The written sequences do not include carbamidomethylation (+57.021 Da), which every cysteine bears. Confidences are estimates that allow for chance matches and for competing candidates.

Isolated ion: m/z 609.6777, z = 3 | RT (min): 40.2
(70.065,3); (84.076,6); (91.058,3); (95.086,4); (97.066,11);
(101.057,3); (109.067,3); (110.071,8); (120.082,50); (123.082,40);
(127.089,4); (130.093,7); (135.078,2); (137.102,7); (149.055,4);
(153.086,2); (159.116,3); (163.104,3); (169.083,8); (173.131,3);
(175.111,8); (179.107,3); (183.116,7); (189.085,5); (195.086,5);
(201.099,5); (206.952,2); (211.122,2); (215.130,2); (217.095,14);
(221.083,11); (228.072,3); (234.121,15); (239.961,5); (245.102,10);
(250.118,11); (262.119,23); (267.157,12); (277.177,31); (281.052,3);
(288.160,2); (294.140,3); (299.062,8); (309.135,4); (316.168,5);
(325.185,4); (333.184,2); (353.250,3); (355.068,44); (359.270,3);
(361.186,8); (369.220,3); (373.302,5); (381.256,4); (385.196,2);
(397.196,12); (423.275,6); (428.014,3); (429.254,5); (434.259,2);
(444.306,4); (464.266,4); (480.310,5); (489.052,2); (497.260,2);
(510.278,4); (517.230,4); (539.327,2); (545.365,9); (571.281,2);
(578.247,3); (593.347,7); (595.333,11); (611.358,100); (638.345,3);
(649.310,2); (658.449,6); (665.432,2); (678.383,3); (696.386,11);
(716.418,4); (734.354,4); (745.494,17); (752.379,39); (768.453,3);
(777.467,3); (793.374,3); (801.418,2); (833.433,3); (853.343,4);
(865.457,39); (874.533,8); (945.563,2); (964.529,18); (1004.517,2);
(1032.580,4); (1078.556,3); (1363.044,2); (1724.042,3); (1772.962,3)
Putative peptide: GPLIVDTVSAESLSVLVK (highly likely, 90%)
Molecular formula: C82H143N19O27
Precursor mass error: -15.8 ppm
Backbone bonds with an ion: 11 of 17
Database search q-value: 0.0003
Source protein: Alanine--tRNA ligase, mitochondrial (AARS2, Q5JTZ9)
Location: 881-898
Measured neutral mass: 1826.011 Da
Residues whose order the peaks leave open: G1-I4, S14-V15, L16-K18
Identified fragments: 70.065 is P immonium | 359.270 is y3 | 381.256 is b4 | 429.254 is y8-NH3++ | 480.310 is b5 | 545.365 is y5 | 595.333 is b6 | 658.449 is y6 | 678.383 is b7-H2O | 696.386 is b7 | 745.494 is y7 | 874.533 is y8 | 945.563 is y9 | 1032.580 is y10

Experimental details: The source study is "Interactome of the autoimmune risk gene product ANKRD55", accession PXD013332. Sample: Homo sapiens. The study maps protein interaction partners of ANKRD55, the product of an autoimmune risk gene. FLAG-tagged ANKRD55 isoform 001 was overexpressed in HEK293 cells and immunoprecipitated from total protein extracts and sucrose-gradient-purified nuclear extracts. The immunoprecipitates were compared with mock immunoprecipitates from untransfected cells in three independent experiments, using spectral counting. Recorded for this sample: strain: HEK293; material: cells; genotype: overexpression of FLAG-ANKRD55 isoform 001; extract: total protein extract, FLAG immunoprecipitate; method: nanoLC-MS/MS, LTQ Orbitrap XL, DDA CID. Digestion was done with trypsin. The experiment used CID for fragmentation.